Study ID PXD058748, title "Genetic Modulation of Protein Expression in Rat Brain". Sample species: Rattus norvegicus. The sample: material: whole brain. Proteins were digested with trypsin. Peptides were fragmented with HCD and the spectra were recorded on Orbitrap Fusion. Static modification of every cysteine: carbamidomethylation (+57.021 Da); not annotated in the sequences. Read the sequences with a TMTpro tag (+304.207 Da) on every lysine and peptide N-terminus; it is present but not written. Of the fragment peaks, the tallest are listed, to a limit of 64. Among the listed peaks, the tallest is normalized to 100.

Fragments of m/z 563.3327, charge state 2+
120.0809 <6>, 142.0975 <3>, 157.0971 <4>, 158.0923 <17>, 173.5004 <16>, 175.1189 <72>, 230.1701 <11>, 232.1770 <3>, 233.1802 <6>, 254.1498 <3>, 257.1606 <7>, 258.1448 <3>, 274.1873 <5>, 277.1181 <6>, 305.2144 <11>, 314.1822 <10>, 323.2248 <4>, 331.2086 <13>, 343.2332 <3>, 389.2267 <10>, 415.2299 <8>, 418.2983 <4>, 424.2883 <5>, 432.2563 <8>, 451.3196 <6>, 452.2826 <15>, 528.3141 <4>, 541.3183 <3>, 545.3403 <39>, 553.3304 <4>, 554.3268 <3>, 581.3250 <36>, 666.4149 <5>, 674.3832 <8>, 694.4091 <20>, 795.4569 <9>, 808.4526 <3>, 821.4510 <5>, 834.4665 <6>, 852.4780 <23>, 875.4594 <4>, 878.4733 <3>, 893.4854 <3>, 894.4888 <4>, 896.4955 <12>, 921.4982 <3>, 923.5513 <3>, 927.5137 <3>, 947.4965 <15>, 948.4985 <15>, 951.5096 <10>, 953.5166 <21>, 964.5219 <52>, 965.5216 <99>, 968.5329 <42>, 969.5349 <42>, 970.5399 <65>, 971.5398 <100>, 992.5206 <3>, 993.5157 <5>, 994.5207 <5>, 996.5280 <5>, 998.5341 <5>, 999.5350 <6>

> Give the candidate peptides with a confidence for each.
FEISAVR
Confidence: 95%

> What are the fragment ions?
120.08 [immonium F] | 158.09 [y1-NH3] | 175.12 [y1] | 257.16 [y2-NH3] | 258.14 [int. SAV] | 274.19 [y2] | 305.21 [cleaved tag] | 415.23 [y4-NH3] | 424.29 [a1] | 432.26 [y4] | 452.28 [b1] | 528.31 [y5-NH3] | 545.34 [y5] | 553.33 [a2] | 554.33 [precursor-H2O 2+] | 581.33 [b2] | 666.41 [a3] | 674.38 [y6] | 694.41 [b3] | 834.47 [b5-H2O] | 852.48 [b5]

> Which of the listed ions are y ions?
y1, y2, y4, y5 and y6.